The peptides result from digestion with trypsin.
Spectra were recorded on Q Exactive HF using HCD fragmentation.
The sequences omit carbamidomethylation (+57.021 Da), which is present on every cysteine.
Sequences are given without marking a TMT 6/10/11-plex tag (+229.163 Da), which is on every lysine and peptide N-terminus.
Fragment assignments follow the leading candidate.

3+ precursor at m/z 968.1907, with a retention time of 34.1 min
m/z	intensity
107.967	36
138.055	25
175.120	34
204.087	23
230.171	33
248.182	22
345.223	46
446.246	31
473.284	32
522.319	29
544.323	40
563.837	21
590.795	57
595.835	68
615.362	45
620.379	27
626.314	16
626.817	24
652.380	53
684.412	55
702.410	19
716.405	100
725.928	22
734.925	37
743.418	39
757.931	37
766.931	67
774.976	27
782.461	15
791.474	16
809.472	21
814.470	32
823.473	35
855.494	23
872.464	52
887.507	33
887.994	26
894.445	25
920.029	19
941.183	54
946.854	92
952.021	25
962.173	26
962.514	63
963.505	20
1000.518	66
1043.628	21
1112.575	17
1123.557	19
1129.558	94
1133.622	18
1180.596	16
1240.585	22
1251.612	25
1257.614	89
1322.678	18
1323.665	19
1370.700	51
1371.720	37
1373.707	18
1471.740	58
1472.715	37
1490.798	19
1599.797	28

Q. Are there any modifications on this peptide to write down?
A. Yes, the peptide has oxidation on M6.

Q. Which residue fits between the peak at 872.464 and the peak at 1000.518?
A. Subtraction gives 128.054, which matches the residue mass of glutamine (Q) (128.059).

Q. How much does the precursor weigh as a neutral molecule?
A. Mass (neutral) 2901.550 Da, computed as (m/z − 1.00728) × 3.

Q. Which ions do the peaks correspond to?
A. [(175.120, "y1 +R"), (345.223, "y3 +GL"), (473.284, "y4 +Q"), (544.323, "y5 +A"), (615.362, "y6 +A"), (743.418, "y7 +Q"), (872.464, "y8 +E"), (1000.518, "y9 +Q"), (1129.558, "y10 +E"), (1257.614, "y11 +Q"), (1370.700, "y12 +L"), (1471.740, "y13 +T"), (1599.797, "y14 +Q"), (1043.628, "b5"), (522.319, "b5(2+)"), (595.835, "b6(2+) +M[+15.9949]"), (652.380, "b7(2+) +L"), (716.405, "b8(2+) +Q"), (766.931, "b9(2+) +T"), (823.473, "b10(2+) +L"), (887.507, "b11(2+) +Q"), (952.021, "b12(2+) +E"), (1240.585, "y11-NH3"), (757.931, "b9-H2O(2+)"), (814.470, "b10-H2O(2+)"), (946.854, "p-CH4SO(3+)"), (962.173, "p-H2O(3+)"), (962.514, "p-NH3(3+)"), (230.171, "intact tag")]

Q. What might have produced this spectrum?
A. KEQAQM[+15.9949]LQTLQEQEQAAQGLR
Reliability: 99%

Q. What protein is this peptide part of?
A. Nuclear mitotic apparatus protein 1 (Numa1, F1LW91), residues 524 to 544.